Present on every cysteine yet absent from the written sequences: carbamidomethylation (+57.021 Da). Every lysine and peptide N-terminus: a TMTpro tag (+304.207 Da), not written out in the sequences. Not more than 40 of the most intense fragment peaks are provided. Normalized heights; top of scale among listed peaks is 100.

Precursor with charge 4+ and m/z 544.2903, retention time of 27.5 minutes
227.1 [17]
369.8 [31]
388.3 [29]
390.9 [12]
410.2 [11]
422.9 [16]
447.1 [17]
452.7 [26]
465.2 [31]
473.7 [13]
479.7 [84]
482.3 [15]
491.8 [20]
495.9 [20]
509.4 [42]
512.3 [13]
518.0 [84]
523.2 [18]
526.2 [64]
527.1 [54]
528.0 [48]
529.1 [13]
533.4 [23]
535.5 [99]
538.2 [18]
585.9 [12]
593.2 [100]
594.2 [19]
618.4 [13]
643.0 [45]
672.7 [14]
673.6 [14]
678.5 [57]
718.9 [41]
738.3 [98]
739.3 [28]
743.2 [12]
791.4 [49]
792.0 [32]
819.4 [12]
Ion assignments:
y6	738.3
y6^2	369.8
y7^2 +K	585.9
y8^2 +N	643.0
y9^2 +A	678.5
y9^3	452.7
y10^2 +E	743.2
y10^3	495.9
y11^2 +P	791.4
b1 +C	465.2
b2 +Q	593.2
b4 +PE	819.4
b7^2 +ANK	718.9
y4-NH3	523.2
b2 isotope	594.2
y6 isotope	739.3
Potential peptides:
* CQPEANKPTHNNR [0.99]
Molecular formula: C78[13C]14H150N26[15N]4O28S
Cleavages seen: 7 of 12
Protein: La-related protein 1B (LARP1B, Q659C4)
Position in protein: 102-114
Organism: Homo sapiens
Precursor neutral mass: 2173.132 Da
Residues whose order the peaks leave open: P8-R13

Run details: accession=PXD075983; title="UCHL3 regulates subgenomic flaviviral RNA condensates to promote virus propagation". The sample under study is from Homo sapiens. The enzyme used for digestion was trypsin. Tandem mass spectra were obtained on Q Exactive HF by means of CID fragmentation. MS2 resolution: low (0.5 m/z tolerance).